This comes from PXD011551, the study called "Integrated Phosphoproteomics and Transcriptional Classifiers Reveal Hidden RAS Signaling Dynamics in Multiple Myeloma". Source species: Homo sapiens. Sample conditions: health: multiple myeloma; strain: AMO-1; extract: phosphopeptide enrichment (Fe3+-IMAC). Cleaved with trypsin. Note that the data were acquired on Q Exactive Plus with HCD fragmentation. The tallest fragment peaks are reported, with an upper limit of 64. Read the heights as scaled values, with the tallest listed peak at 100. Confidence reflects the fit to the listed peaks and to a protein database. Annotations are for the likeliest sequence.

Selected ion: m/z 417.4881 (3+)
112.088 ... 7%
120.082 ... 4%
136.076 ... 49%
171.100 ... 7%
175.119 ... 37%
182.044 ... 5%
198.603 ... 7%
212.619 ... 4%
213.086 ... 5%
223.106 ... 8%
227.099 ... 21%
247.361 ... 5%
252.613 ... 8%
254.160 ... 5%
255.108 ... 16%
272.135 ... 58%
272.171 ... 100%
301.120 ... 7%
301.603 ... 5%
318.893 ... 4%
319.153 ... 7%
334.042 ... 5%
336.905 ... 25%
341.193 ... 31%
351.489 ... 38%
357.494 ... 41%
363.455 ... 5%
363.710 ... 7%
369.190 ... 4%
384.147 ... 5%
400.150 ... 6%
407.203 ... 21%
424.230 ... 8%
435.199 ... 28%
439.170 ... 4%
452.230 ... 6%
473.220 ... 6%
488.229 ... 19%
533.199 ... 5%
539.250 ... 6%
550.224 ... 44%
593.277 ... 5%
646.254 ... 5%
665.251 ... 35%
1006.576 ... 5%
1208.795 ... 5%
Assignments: 175.119 y_1 +R, 272.171 y_2 +P, 439.170 y_3 +S[Phospho], 272.135 b_2 +RD, 435.199 b_3 +Y, 550.224 b_4 +D, 665.251 b_5 +D, 254.160 y_2-H2O, 341.193 y_3-H3PO4, 171.100 y_3-H3PO4^2, 488.229 y_4-H3PO4, 255.108 b_2-NH3, 533.199 b_4-NH3, 407.203 a_3, 112.088 imm(R-NH3), 136.076 imm(Y)
Assignment: RDYDDM[Oxidation]S[Phospho]PR
Est. probability: 99%
PTMs: oxidation on M6 and phosphorylation on S7; Chemical formula: C46H72N15O22PS; Theoretical neutral mass: 1249.4435 Da; Explained intensity: 63%; Cleavages seen: 7 of 8; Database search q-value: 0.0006; Species: Homo sapiens; Measured neutral mass: 1249.442 Da; Stretches of unproven order: R1-D2